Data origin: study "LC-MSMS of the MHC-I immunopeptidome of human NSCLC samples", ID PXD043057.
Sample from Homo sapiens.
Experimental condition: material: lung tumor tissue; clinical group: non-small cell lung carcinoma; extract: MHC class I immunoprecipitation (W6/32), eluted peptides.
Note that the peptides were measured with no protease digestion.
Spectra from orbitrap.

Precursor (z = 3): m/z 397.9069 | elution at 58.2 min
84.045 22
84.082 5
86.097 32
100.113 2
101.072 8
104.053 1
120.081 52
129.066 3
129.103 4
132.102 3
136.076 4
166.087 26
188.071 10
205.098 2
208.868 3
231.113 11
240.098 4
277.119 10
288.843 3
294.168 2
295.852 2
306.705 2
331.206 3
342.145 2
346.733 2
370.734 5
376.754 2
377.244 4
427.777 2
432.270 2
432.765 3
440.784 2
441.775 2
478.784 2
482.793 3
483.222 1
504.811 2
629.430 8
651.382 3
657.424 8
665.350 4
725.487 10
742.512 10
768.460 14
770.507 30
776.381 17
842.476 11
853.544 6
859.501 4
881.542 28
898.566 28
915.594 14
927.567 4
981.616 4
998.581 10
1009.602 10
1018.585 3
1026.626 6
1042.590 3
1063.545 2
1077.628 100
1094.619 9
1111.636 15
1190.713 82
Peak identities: 166.087 y1, 657.424 b5, 770.507 b6, 898.566 b7, 1026.626 b8, 277.119 y2-NH3, 376.754 b6-H2O(2+), 377.244 b6-NH3(2+), 881.542 b7-NH3, 440.784 b7-H2O(2+), 1009.602 b8-NH3, 504.811 b8-H2O(2+), 629.430 a5, 742.512 a6, 84.045 imm Q-NH3, 84.082 imm K-NH3, 86.097 imm L/I, 101.072 imm Q, 104.053 imm M, 120.081 imm F
Proposed peptide: KRKMILQQF
Estimated probability: 99%
Chemical formula: C54H94N16O12S | Calculated monoisotopic mass: 1190.6958 Da | Intensity explained: 43% | Source protein: DNA replication licensing factor MCM2 (MCM2, P49736) | Order not shown by the fragments: K1-I5